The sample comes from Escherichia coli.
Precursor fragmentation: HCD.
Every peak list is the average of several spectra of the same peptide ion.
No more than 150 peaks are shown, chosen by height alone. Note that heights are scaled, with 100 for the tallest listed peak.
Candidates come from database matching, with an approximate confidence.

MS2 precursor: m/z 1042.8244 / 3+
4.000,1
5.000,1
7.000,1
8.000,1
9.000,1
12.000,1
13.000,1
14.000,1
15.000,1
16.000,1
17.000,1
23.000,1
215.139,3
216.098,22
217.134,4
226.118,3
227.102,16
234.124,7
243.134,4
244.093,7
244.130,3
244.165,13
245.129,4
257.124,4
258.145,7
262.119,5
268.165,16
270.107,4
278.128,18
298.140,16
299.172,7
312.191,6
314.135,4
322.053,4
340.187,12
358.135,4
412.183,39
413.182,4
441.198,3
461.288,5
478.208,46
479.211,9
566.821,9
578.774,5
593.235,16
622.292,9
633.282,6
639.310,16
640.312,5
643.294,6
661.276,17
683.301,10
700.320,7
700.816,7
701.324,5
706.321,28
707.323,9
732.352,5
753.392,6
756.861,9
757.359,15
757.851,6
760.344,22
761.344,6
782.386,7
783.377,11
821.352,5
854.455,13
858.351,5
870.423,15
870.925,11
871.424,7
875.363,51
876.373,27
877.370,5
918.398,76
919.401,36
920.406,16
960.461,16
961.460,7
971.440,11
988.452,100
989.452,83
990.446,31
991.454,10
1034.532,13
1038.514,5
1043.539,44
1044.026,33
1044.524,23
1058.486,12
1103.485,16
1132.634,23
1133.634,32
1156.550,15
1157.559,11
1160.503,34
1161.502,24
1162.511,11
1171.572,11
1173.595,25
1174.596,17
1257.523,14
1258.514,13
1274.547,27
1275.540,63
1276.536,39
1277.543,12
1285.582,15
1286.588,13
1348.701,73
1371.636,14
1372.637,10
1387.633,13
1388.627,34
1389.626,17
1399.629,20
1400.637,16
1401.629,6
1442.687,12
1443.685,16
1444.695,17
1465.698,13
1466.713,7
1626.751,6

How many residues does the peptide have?
It contains 28 residues.

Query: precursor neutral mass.
Applying (m/z − 1.00728) × 3 yields 3125.451 Da.

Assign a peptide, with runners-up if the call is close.
NFFDHVDIPAENINLLNGNAPDIDAECR (0.99)

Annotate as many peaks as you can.
mz,ion
216.098,int EN-CO
234.124,a2
244.093,int EN
262.119,b2
278.128,y2
298.140,int PAE
412.183,int PAEN
413.182,int PAEN isotope
441.198,int PDID
478.208,y4
479.211,y4 isotope
578.774,b10++
593.235,y5
633.282,a5
639.310,int PAENIN
640.312,int PAENIN isotope
643.294,b11++
661.276,b5
700.320,b12++
700.816,b12++ isotope
701.324,b12++ 2nd isotope
706.321,y6
707.323,y6 isotope
732.352,a6
756.861,b13++
757.359,b13++ isotope
757.851,b13++ 2nd isotope
760.344,b6
761.344,b6 isotope
821.352,y7
858.351,b7-NH3
870.423,b15++
870.925,b15++ isotope
871.424,b15++ 2nd isotope
875.363,b7
876.373,b7 isotope
877.370,b7 2nd isotope
918.398,y8
919.401,y8 isotope
920.406,y8 2nd isotope
960.461,a8
961.460,a8 isotope
971.440,b8-NH3
988.452,b8
989.452,b8 isotope
990.446,b8 2nd isotope
991.454,b8 3rd isotope
1103.485,y10
1156.550,b10
1157.559,b10 isotope
1160.503,y11
1161.502,y11 isotope
1162.511,y11 2nd isotope
1257.523,y12-NH3
1258.514,y12-NH3 isotope
1274.547,y12
1285.582,b11
1286.588,b11 isotope
1371.636,a12
1372.637,a12 isotope
1387.633,y13
1399.629,b12
1400.637,b12 isotope
1401.629,b12 2nd isotope
1626.751,b14